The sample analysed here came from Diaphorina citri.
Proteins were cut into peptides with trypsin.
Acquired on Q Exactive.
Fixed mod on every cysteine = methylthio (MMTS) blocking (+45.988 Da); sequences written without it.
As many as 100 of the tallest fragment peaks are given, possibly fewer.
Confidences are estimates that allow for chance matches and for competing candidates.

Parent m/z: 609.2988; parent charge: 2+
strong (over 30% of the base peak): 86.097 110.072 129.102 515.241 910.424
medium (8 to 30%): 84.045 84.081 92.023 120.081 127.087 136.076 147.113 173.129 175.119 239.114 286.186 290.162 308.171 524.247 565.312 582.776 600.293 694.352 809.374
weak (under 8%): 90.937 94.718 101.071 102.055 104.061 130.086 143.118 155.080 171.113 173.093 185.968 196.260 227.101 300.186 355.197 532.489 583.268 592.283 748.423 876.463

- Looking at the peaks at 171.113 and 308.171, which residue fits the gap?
  The distance between the peaks is 137.058, which fits the residue mass of histidine (H), 137.059.

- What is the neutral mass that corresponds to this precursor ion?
  Take the m/z, subtract 1.00728, multiply what remains by 2, and you get 1216.583 Da.

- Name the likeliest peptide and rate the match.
  GLHTDEINYR, 0.99

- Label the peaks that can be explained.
  m/z 110.072: immonium H
m/z 910.424: y7
m/z 515.241: y8-H2O^2+
m/z 86.097: immonium L/I
m/z 524.247: b5
m/z 290.162: b3-H2O
m/z 809.374: y6
m/z 308.171: b3
m/z 136.076: immonium Y
m/z 175.119: y1
m/z 694.352: y5
m/z 600.293: precursor-H2O^2+
m/z 239.114: int. HT
m/z 565.312: y4
m/z 84.045: immonium E-H2O
m/z 143.118: a2
m/z 171.113: b2
m/z 102.055: immonium E